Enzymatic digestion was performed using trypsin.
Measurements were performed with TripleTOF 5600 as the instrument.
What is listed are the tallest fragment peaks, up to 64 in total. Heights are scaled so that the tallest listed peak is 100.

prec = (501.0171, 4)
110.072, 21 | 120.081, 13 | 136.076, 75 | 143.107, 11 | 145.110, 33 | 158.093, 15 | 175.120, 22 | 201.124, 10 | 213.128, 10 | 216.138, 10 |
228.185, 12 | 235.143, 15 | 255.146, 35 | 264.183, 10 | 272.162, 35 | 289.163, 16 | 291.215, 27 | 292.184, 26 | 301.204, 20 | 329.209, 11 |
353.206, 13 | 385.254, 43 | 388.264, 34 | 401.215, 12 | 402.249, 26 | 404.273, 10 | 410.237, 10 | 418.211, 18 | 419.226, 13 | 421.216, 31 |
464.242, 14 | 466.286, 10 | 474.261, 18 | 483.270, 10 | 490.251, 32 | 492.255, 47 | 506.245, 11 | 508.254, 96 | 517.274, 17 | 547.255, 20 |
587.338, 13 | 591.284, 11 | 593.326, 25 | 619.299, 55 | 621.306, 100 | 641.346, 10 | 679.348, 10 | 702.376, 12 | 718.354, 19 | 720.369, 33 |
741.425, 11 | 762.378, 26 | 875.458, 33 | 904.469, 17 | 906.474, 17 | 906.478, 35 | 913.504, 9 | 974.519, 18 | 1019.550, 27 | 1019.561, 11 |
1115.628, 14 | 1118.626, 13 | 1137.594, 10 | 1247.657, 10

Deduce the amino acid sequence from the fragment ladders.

The precursor appears at m/z 501.0171 with charge 4+; its neutral mass is 2000.039 Da.

y ions: C-terminus first, starting mass water plus a proton (19.018):
y1 175.120: +156.102 = R
y 289.163: +114.043 = perhaps N, or G + G
y 418.211: +129.048 = E
y 547.255: +129.044 = E
y 906.478: +359.223 = a gap, perhaps K(+144.10) + S
y 1019.561: +113.083 = L/I
y 1118.626: +99.065 = V
Between the last y ion and the whole peptide (MH+): 882.42 = a stretch of undetermined residues

b ladder as read from the N-terminus, with a proton (1.007) as the base:
b2 421.216: +420.209 = a gap, perhaps E + F, after taking off the terminal +144.10
b3 492.255: +71.039 = A
b4 621.306: +129.051 = E
b5 720.369: +99.063 = V

Between the cleavages of b 720.369 and y 1118.626, by the precursor mass: 163.06 = Y

Partial sequence: <420.209>AEVYVL<359.223>EE<114.043>R. Any L could be I.

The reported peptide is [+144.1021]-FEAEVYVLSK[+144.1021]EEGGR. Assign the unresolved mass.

420.209 Da is [+144.1021]-FE, whose residues add up to 420.213.
359.223 Da is SK[+144.1021], whose residues add up to 359.229.
114.043 Da is GG, whose residues add up to 114.043.
Total: 2000.046 Da calculated, 2000.039 Da from the precursor.

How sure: 0.99
Peak assignments: 621.306 b4 | 136.076 Imm-Y | 492.255 b3 | 906.478 y7 | 720.369 b5 | 145.110 tag ion | 421.216 b2 | 175.120 y1 | 547.255 y5 | 418.211 y4 | 289.163 y3 | 158.093 y1-NH3 | 1118.626 y9 | 120.081 Imm-F | 401.215 y6-H2O++ | 1019.561 y8 | 641.346 y10++ | 264.183 a1